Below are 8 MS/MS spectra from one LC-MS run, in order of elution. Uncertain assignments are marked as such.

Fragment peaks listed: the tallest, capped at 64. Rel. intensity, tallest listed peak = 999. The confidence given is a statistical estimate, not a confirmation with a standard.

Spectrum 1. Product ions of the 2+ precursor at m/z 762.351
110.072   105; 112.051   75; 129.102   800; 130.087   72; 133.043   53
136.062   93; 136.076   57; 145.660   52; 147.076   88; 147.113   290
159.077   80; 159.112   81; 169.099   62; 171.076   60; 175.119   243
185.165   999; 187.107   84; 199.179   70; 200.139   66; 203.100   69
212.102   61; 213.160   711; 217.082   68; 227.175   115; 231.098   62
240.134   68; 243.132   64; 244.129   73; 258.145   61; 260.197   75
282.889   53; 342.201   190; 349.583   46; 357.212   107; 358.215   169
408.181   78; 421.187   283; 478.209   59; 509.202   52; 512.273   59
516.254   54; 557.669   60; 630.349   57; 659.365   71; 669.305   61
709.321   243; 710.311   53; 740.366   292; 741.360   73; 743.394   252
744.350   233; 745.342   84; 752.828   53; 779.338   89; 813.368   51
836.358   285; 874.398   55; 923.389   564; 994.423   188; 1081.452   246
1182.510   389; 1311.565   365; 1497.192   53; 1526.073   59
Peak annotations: y1 +K 147.113; y3 +C(cam)N 421.187; y6 +D(cam)SV 779.338; y7 +G 836.358; y8 +S 923.389; y9 +A 994.423; y10 +S 1081.452; y11 +T 1182.510; y12 +E 1311.565; b2 +VI 213.160; b3 +E 342.201; y1-H2O 129.102; y1-NH3 130.087; y2-NH3 244.129; b5-H2O 512.273; a2 185.165; int(SA) 159.077; int(SV-CO) 159.112; int(SV-H2O) 169.099; int(SV) 187.107; int(ET) 231.098; int(IE) 243.132; imm. C(cam) 133.043
Leading candidate: VIETSASGD(cam)SVC(cam)NK
Confidence in the match: moderate
Runners-up: -

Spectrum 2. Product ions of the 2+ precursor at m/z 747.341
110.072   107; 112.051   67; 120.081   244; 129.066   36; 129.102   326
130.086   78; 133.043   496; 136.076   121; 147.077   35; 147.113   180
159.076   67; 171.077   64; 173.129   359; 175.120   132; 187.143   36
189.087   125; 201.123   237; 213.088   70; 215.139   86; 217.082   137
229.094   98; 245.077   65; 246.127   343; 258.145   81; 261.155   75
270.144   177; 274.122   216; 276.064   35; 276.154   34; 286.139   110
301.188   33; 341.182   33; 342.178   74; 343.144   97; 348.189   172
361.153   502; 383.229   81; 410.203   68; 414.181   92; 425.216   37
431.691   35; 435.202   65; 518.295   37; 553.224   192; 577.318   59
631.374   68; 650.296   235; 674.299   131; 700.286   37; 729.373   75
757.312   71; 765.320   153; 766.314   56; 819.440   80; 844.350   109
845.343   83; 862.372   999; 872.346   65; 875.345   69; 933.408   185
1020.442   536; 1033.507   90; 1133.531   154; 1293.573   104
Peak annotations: y1 +K 147.113; y3 +C(cam)Q 435.202; y6 +GGT 650.296; y7 +N(deam) 765.320; y8 +P 862.372; y8(2+) 431.691; y9 +A 933.408; y10 +S 1020.442; y11 +I 1133.531; b2 +TV 201.123; b3 +C(cam) 361.153; y1-H2O 129.102; y1-NH3 130.086; y2-NH3 258.145; y8-NH3 845.343; b3-H2O 343.144; a2 173.129; int(SA) 159.076; int(PN(deam)) 213.088; int(C(cam)I-CO) 246.127; int(C(cam)I) 274.122; imm. C(cam) 133.043
Leading candidate: TVC(cam)ISAPN(deam)GGTC(cam)QK
Confidence in the match: very strong
Runners-up: -
Modified residues: carbamidomethylation on C3, deamidation on N8 and carbamidomethylation on C12 | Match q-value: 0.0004

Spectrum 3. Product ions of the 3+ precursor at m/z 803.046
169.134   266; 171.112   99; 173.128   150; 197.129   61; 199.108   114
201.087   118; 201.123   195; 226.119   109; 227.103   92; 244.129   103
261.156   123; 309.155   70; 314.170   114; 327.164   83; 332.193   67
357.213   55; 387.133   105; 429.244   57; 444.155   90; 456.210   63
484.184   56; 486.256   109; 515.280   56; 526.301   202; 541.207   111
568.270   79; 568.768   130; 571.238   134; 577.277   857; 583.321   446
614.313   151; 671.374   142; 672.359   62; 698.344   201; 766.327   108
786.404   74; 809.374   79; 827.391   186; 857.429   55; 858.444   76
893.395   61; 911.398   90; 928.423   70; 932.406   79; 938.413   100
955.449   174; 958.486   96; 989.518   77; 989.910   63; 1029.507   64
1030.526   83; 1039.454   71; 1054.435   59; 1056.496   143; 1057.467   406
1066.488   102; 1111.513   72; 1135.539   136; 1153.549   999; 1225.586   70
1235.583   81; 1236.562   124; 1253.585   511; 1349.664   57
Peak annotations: y2 +NK 261.156; y3 +A 332.193; y4 +P 429.244; y5 +P 526.301; y6 +G 583.321; y7 +D 698.344; y8 +E 827.391; y9 +Q 955.449; y10 +T 1056.496; y11 +P 1153.549; y11(2+) 577.277; y13 +PV 1349.664; b2 +DK 244.129; b3 +L 357.213; b4 +E 486.256; b5 +Q 614.313; b8 +GPC(cam) 928.423; b9 +E 1057.467; b11 +PV 1253.585; y8-H2O 809.374; y9-NH3 938.413; y11-H2O 1135.539; y11-H2O(2+) 568.270; y11-NH3(2+) 568.768; b2-H2O 226.119; b2-NH3 227.103; b6-H2O(2+) 327.164; b8-NH3 911.398; b9-H2O 1039.454; b11-H2O 1235.583; b11-NH3 1236.562; b17-NH3(2+) 932.406; a11 1225.586; int(PV-CO) 169.134; int(PT-CO) 171.112; int(PV) 197.129; int(PT) 199.108; int(PC(cam)E) 387.133; int(GPC(cam)E) 444.155; int(PTQE) 456.210; int(PC(cam)EP) 484.184; int(PTQED) 571.238
Leading candidate: DKLEQGPC(cam)EPVPTQEDGPPANK at M+1
Confidence in the match: very strong
Runners-up: -
Modified residues: carbamidomethylation on C8 | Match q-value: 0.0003 | From protein: Phosphatase 1 regulatory subunit (GL50803_0011885, A8B2R0)

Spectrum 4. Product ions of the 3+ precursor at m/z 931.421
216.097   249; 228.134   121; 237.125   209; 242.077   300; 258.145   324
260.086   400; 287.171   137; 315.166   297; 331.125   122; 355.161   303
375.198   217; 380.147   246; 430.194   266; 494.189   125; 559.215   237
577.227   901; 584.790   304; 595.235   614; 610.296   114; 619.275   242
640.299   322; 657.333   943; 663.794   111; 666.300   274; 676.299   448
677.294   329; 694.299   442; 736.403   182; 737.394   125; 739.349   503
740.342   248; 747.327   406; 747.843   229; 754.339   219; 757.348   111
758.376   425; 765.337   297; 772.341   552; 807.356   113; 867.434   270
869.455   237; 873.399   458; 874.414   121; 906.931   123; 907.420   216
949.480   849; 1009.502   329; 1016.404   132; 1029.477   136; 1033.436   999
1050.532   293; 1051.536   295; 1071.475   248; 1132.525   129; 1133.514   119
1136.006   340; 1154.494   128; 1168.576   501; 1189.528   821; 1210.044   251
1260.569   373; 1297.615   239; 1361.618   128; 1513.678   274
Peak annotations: y3 +NNK 375.198; y6 +PNA 657.333; y7 +T 758.376; y8 +D 873.399; y9 +C(cam) 1033.436; y10 +V 1132.525; y11 +G 1189.528; y12 +A 1260.569; y13 +T 1361.618; b3 +VAS 258.145; b8 736.403; b9 +M 867.434; y6-NH3 640.299; y9-NH3 1016.404; b15-NH3 1513.678; int(AGV) 228.134
Leading candidate: VASPPGNLMC(cam)TEATTAGVC(cam)DTPNANNK at M+2
Confidence in the match: strong
Runners-up: -
Modified residues: carbamidomethylation on C10 and carbamidomethylation on C19 | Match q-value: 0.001 | From protein: VSP (GL50803_00114674, A8C008)

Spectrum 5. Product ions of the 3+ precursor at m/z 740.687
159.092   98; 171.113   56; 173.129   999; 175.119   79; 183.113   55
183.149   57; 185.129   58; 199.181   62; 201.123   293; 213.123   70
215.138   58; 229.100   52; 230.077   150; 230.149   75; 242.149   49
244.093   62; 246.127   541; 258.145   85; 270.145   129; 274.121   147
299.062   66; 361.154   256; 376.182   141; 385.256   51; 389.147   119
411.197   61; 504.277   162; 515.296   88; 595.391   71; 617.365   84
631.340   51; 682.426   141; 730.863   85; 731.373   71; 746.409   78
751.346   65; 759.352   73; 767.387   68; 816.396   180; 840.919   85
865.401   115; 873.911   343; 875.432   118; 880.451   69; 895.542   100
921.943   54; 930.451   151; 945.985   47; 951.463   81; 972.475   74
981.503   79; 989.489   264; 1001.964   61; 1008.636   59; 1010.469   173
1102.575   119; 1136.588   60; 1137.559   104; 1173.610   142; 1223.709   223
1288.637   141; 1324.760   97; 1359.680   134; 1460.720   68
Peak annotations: y3 +NDK 376.182; y4 +K 504.277; y5 +I 617.365; y6 +E 746.409; y8 +NE 989.489; y9 +I 1102.575; y10 +A 1173.610; y11 +D 1288.637; y12 +A 1359.680; y13 +T 1460.720; y13(2+) 730.863; y15(2+) +GN 816.396; y16(2+) +D 873.911; y17(2+) +I 930.451; y18(2+) +C(cam) 1010.469; b2 +SI 201.123; b3 +C(cam) 361.154; y16-NH3(2+) 865.401; y17-NH3(2+) 921.943; b2-H2O 183.113; a2 173.129; int(AI) 185.129; int(ND) 230.077; int(NE) 244.093; int(IC(cam)-CO) 246.127; int(IC(cam)) 274.121; int(C(cam)ID) 389.147
Leading candidate: SIC(cam)IDGNTADAINEEIKNDK
Confidence in the match: very strong
Runners-up: -
Modified residues: carbamidomethylation on C3 | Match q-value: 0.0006 | From protein: Uncharacterized protein (GL50803_0016353, A8B686)

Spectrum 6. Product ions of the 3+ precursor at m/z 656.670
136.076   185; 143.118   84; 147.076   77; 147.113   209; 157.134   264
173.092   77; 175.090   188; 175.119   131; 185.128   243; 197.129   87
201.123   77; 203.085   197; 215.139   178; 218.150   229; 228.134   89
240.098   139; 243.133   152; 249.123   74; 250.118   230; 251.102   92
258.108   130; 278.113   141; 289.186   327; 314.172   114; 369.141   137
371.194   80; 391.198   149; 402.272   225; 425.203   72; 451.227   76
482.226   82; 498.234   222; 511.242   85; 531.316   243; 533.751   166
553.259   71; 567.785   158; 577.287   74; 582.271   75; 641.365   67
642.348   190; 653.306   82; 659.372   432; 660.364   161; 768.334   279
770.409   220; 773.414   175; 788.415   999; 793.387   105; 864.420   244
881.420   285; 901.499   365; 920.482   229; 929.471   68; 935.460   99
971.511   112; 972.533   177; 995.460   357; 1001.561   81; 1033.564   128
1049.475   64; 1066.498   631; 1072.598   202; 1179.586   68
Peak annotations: y1 +K 147.113; y2 +A 218.150; y3 +A 289.186; y4 +L 402.272; y5 +E 531.316; y6 +Q 659.372; y7 +E 788.415; y8 +L 901.499; y9 +A 972.533; b2 +MA 203.085; b5 +LEH 582.271; b6 +A 653.306; b7 +D 768.334; b8 +L 881.420; b9 +N 995.460; b9(2+) 498.234; b10 +A 1066.498; b10(2+) 533.751; b11 +L 1179.586; y2-NH3 201.123; y6-H2O 641.365; y6-NH3 642.348; y7-H2O 770.409; b10-NH3 1049.475; a2 175.090; int(AL-CO) 157.134; int(AL) 185.128; int(LE-CO) 215.139; int(LN) 228.134; int(EQ-H2O) 240.098; int(LE) 243.133; int(EQ) 258.108; int(ALE) 314.172; int(LEQ) 371.194; int(ALEH) 451.227
Leading candidate: MALEHADLNALEQELAAK at M+1
Confidence in the match: very strong
Runners-up: -
Modified residues: none | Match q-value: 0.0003 | From protein: PX domain-containing protein (GL50803_0016595, A8B344)

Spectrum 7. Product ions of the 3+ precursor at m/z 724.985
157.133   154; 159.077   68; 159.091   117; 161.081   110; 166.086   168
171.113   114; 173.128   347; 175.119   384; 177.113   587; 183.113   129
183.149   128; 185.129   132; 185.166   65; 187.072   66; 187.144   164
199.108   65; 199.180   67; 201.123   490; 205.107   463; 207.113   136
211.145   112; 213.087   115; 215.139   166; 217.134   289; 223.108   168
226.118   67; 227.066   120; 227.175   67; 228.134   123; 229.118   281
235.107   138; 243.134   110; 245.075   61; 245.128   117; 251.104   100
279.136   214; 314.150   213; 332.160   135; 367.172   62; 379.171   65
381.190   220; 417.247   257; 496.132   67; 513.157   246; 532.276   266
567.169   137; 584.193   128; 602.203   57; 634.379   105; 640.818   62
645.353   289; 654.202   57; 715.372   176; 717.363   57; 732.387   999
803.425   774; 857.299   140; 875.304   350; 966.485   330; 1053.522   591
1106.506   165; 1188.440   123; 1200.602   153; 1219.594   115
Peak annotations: y1 +R 175.119; y3 +IE 417.247; y4 +D 532.276; y5 +L 645.353; y6 +S 732.387; y7 +A 803.425; y8 +Y 966.485; y9 +S 1053.522; y10 +F 1200.602; b2 +ED 245.075; b6 602.203; b9 +SAD 875.304; y6-NH3 715.372; y11-NH3(2+) 640.818; b2-H2O 227.066; b5-H2O 513.157; b6-H2O 584.193; b9-H2O 857.299; b12-H2O 1188.440; int(AS) 159.077; int(SL-CO) 173.128; int(SL-H2O) 183.113; int(DA) 187.072; int(SL) 201.123; int(FS-CO) 207.113; int(DP) 213.087; int(IE-CO) 215.139; int(PF-CO) 217.134; int(SY-CO) 223.108; int(LD) 229.118; int(FS) 235.107; int(IE) 243.134; int(PF) 245.128; int(SY) 251.104; int(PFS-H2O) 314.150; int(PFS) 332.160
Leading candidate: EDGNDASADPFSYASLDIER at M+1
Confidence in the match: very strong
Runners-up: -
Modified residues: none | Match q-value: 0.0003 | From protein: PX domain-containing protein (GL50803_0016595, A8B344)

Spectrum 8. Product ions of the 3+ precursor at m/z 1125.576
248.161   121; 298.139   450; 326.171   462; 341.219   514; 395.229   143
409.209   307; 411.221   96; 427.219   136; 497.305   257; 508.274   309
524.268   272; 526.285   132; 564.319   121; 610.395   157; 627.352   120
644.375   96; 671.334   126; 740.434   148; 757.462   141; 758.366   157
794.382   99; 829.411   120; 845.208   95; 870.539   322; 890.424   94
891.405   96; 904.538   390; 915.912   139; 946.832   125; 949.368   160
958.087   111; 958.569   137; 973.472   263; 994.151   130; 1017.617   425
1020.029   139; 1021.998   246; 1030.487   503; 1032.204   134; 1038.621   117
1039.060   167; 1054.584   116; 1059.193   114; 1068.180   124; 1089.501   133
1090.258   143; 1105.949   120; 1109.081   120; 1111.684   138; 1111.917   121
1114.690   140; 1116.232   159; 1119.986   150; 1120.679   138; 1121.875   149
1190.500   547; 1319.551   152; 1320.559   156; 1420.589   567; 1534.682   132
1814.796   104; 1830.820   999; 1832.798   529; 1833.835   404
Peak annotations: y2 +TK 248.161; y3 +F 395.229; y4 +E 524.268; y5 +F 671.334; y6 +S 758.366; y7 +A 829.411; y9 +GS 973.472; y10 +G 1030.487; y11 +C(cam) 1190.500; y12 +E 1319.551; y13 +T 1420.589; y17 1830.820; y17(2+) 915.912; b3 +INI 341.219; b6 +IGV 610.395; b7 +F 757.462; b8 +L 870.539; b9 +F 1017.617; b7-NH3 740.434; int(PAE) 298.139; int(PLD) 326.171; int(PAEI) 411.221; int(PLDT) 427.219; int(PLDTV) 526.285; y12 isotope 1320.559
Leading candidate: INIIGVFLFPLDTVPAEITEC(cam)GGSASFEFTK at M+2
Confidence in the match: very strong
Runners-up: -
Modified residues: carbamidomethylation on C21 | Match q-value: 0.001 | From protein: Elongation factor 1-gamma (GL50803_0012102, A8BFR0)

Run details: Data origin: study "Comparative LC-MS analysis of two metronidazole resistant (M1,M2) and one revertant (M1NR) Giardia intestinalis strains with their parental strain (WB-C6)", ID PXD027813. The sample derives from Giardia lamblia ATCC 50803. Recorded for this sample: material: trophozoite cells; medium: TYI-S-33; strain: WB-C6; genotype: parental, metronidazole sensitive. Enzyme used for proteolysis: trypsin. Instrument and fragmentation method: Q Exactive Plus, HCD.